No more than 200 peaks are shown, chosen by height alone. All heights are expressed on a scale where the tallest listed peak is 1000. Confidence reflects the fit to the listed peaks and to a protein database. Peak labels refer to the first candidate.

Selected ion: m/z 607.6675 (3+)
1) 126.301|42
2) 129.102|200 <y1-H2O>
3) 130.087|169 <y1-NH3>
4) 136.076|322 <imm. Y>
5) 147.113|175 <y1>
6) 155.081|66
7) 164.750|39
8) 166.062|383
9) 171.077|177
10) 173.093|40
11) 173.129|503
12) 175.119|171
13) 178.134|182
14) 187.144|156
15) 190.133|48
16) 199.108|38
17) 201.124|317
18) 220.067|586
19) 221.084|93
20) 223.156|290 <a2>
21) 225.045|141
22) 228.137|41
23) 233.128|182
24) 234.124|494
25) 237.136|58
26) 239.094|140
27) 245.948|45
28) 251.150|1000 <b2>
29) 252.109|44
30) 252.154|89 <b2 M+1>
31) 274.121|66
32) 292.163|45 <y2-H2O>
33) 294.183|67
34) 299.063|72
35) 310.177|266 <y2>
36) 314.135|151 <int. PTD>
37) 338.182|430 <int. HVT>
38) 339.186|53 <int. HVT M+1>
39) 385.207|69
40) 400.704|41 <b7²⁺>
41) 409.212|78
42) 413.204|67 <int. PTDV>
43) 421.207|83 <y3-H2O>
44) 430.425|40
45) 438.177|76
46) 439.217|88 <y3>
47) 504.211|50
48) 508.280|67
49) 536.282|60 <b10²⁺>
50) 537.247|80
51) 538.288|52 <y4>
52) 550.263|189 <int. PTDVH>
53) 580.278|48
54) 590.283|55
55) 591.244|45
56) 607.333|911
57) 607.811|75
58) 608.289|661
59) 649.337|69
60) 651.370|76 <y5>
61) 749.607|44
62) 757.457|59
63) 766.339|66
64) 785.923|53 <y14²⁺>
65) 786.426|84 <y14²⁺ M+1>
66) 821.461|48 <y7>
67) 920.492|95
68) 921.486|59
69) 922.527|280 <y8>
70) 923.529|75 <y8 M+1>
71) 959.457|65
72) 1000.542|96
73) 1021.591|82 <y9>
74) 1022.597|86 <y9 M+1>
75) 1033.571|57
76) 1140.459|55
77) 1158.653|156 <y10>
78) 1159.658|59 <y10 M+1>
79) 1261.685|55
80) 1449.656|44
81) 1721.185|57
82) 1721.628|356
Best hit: LHPTDVHVTAVLVEYK
Match confidence: 0.99
Modified residues: none
Mass error: -1.4 ppm
Backbone bonds with an ion: 11 of 15

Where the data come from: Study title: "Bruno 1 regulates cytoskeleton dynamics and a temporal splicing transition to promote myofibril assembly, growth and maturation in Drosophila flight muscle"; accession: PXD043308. The sample material stems from Drosophila melanogaster. Enzymatic digestion was performed using trypsin. Instrument: Q Exactive HF; fragmentation: HCD.